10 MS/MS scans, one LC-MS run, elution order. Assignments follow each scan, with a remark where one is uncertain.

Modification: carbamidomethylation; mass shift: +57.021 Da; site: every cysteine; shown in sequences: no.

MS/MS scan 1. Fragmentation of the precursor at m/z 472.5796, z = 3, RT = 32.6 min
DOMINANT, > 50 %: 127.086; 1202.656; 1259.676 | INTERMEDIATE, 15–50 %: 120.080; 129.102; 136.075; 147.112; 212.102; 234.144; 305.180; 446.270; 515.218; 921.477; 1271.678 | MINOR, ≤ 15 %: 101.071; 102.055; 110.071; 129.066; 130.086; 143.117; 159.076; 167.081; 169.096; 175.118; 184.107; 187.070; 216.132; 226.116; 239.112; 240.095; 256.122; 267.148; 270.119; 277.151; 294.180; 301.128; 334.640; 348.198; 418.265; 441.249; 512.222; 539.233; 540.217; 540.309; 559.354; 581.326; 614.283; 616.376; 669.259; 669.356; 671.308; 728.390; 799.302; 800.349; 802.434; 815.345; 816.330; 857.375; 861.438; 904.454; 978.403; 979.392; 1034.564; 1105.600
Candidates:
#1 RGDADVGEGISLAR	good
Calculated mass: 1414.7165 Da
Backbone bonds with an ion: 7 of 13
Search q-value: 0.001
Precursor neutral mass: 1414.717 Da
Residues the ladder does not order: R1-D5, S11-A13
Interpreted peaks: y_1 at 175.118, y_4 at 446.270, y_5 at 559.354, y_6 at 616.376, y_8 at 802.434, b_5 at 515.218, b_6 at 614.283, b_7 at 671.308, b_8 at 800.349, b_9 at 857.375, y_7-NH3 at 728.390, E immonium at 102.055

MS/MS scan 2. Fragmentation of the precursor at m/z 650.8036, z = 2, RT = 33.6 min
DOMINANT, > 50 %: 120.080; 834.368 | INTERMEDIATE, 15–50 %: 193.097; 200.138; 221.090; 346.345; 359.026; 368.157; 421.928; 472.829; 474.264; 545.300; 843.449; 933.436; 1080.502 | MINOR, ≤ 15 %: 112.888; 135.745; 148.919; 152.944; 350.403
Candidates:
#1 GYFVCEAGAAQK	good
Calculated mass: 1299.5918 Da
Backbone bonds with an ion: 5 of 11
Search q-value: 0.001
Source protein: DNA polymerase (GSPATT00008489001, A0CMJ3)
Taxon: Paramecium tetraurelia
Precursor neutral mass: 1299.593 Da
Residues the ladder does not order: G1-Y2, C5-E6, G8-K12
Interpreted peaks: y_5 at 474.264, y_6 at 545.300, y_8 at 834.368, y_9 at 933.436, y_10 at 1080.502, b_2 at 221.090, b_3 at 368.157, a_2 at 193.097, F immonium at 120.080

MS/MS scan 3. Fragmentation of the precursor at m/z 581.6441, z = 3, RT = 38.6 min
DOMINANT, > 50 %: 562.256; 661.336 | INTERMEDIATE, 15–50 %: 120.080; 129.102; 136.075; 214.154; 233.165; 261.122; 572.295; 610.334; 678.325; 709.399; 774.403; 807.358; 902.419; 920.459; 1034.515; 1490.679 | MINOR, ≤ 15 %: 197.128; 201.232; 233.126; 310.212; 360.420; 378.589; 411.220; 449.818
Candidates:
#1 KVGPNNVPYIVTNDGR	good
Calculated mass: 1741.9111 Da
Backbone bonds with an ion: 5 of 15
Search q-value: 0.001
Source protein: 40S ribosomal protein S4 (GSPATT00037379001, A0CCS7)
Taxon: Paramecium tetraurelia
Precursor neutral mass: 1741.910 Da
Residues the ladder does not order: K1-N6, P8-Y9, T12-R16
Interpreted peaks: y_5 at 562.256, y_6 at 661.336, y_7 at 774.403, y_9 at 1034.515, b_6 at 610.334, b_7 at 709.399, y_8-NH3 at 920.459, internal VP at 197.128, internal PY-CO at 233.126, internal PY at 261.122, Y immonium at 136.075

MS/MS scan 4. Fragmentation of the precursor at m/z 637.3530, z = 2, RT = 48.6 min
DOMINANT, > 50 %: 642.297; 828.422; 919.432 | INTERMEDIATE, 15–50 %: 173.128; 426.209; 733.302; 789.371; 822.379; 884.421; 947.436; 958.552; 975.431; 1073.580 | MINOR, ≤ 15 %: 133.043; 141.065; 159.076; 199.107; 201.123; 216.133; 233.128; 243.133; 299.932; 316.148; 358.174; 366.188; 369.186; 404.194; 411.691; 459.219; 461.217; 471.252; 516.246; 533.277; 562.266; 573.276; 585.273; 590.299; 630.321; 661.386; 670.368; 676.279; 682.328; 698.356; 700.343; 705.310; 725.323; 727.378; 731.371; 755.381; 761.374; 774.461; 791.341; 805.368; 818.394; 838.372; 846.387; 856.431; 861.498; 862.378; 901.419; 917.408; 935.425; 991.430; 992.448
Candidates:
#1 TVDPSISTVLNK	good
Calculated mass: 1272.6925 Da
Backbone bonds with an ion: 6 of 11
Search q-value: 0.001
Precursor neutral mass: 1272.691 Da
Residues the ladder does not order: T1-V2, T8-K12
Interpreted peaks: y_6 at 661.386, y_7 at 774.461, y_8 at 861.498, y_9 at 958.552, y_10 at 1073.580, b_2 at 201.123, b_3 at 316.148, b_7 at 700.343, b_7-H2O at 682.328, a_2 at 173.128

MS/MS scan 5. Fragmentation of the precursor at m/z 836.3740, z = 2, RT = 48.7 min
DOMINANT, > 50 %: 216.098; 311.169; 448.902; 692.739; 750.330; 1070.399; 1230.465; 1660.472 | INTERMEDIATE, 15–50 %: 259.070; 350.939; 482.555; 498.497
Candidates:
#1 NTLLDYSDPEEM[Oxidation]TK	tentative
Precursor neutral mass: 1670.733 Da
Interpreted peaks: y_6 at 750.330, y_10 at 1230.465, b_2 at 216.098, b_3-H2O at 311.169

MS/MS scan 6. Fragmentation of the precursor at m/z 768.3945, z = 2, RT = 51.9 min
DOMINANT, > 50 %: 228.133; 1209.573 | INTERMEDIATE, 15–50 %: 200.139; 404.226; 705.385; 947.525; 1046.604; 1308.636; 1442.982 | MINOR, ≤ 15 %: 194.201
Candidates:
#1 NLVENNFTSISAAR	good
Calculated mass: 1534.7740 Da
Backbone bonds with an ion: 4 of 13
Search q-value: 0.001
Source protein: Alanine--tRNA ligase (GSPATT00032882001, A0BWW3)
Taxon: Paramecium tetraurelia
Precursor neutral mass: 1534.774 Da
Residues the ladder does not order: N1-L2, E4-F7, T8-I10, S11-R14
Interpreted peaks: y_4 at 404.226, y_7 at 705.385, y_11 at 1209.573, y_12 at 1308.636, b_2 at 228.133, a_2 at 200.139

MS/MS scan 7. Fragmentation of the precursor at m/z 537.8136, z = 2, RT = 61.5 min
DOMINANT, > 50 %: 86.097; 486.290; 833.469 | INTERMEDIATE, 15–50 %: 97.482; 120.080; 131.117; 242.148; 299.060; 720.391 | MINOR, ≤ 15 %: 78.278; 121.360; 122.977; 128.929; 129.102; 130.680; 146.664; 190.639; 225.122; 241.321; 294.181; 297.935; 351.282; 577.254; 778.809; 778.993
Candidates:
#1 LQLSFPIEK	good
Calculated mass: 1073.6121 Da
Backbone bonds with an ion: 3 of 8
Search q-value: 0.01
Source protein: CS domain-containing protein (GSPATT00006670001, A0C997)
Taxon: Paramecium tetraurelia
Precursor neutral mass: 1073.613 Da
Residues the ladder does not order: L1-Q2, S4-F5, P6-K9
Interpreted peaks: y_4 at 486.290, y_6 at 720.391, y_7 at 833.469, b_2 at 242.148, y_1-H2O at 129.102, b_2-NH3 at 225.122, L/I immonium at 86.097, F immonium at 120.080

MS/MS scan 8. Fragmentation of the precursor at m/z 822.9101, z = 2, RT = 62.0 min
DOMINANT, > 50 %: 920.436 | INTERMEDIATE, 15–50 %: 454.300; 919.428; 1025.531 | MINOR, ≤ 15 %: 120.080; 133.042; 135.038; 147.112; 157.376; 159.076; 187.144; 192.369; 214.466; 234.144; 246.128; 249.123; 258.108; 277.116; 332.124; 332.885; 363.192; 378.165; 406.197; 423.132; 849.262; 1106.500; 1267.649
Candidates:
#1 FETLESSGVSNFISK	good
Calculated mass: 1643.8043 Da
Backbone bonds with an ion: 5 of 14
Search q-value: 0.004
Precursor neutral mass: 1643.806 Da
Residues the ladder does not order: F1-E2, L4-E5, S6-I13
Interpreted peaks: y_1 at 147.112, y_2 at 234.144, y_10 at 1025.531, y_12 at 1267.649, b_2 at 277.116, b_3 at 378.165, a_2 at 249.123, F immonium at 120.080

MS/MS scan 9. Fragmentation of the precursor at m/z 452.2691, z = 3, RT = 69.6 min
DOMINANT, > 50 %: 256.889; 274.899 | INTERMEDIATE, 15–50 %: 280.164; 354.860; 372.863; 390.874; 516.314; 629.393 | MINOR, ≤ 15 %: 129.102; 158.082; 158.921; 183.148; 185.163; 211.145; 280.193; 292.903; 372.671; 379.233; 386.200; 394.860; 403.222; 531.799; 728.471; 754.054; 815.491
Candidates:
#1 ESIPLSVILQQK	good
Calculated mass: 1353.7868 Da
Backbone bonds with an ion: 5 of 11
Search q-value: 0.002
Precursor neutral mass: 1353.785 Da
Residues the ladder does not order: E1-L5, Q10-K12
Interpreted peaks: y_3 at 403.222, y_4 at 516.314, y_5 at 629.393, y_6 at 728.471, y_7 at 815.491, y_1-H2O at 129.102, y_3-NH3 at 386.200

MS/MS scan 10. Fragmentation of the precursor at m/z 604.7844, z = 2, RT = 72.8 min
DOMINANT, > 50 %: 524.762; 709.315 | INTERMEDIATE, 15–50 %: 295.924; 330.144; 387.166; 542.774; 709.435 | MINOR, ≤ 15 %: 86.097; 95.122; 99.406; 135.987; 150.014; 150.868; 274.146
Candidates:
#1 [Gln->pyro-Glu]-QFAGLSDCLSK	good
Calculated mass: 1207.5543 Da
Backbone bonds with an ion: 3 of 10
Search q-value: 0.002
Precursor neutral mass: 1207.554 Da
Residues the ladder does not order: Q1-A3, S6-K11
Interpreted peaks: y_6 at 709.315, b_3 at 330.144, b_4 at 387.166, L/I immonium at 86.097

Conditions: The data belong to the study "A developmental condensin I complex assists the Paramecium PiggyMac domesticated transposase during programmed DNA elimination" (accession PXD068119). The sample originates from Paramecium tetraurelia. Protease for the digest: trypsin. Acquired on timsTOF Pro 2.